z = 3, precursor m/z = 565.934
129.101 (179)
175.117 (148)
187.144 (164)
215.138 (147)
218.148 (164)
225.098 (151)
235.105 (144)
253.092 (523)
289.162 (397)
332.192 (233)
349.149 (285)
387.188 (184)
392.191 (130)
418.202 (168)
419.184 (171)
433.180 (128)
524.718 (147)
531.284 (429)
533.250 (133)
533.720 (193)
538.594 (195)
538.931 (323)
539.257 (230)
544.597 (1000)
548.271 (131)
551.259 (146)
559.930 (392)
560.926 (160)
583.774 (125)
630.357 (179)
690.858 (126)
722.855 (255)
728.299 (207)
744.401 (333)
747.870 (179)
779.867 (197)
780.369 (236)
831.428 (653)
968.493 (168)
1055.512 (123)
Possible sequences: {"HDLM(+15.99)QSHSNVIENR": "99%"}
PTMs: oxidation on M4; Molecular formula: C68H110N24O25S; Theoretical neutral mass: 1694.7795 Da; Share of listed intensity explained: 63%; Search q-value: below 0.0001; Species: Caenorhabditis elegans; Order taken from the database: L3-Q5
Assignments: 175.12: y1 | 289.16: y2 | 418.20: y3 | 531.28: y4 | 630.36: y5 | 744.40: y6 | 831.43: y7 | 968.49: y8 | 1055.51: y9 | 779.87: y13^2+ | 253.09: b2 | 728.30: b6 | 433.18: b7^2+ | 533.72: b9^2+ | 583.77: y10-NH3^2+ | 747.87: y13-CH4SO^2+ | 524.72: b9-H2O^2+ | 225.10: a2 | 544.60: prec-CH4SO^3+ | 559.93: prec-H2O^3+ | 780.37: y13^2+ iso1

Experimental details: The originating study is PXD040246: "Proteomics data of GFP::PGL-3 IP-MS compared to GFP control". The sample originates from Caenorhabditis elegans. Sample conditions: material: embryos; treatment: heat stress (26 °C); extract: GFP-Trap immunoprecipitation. Protease used: trypsin. Acquired on Orbitrap Exploris 480 with HCD.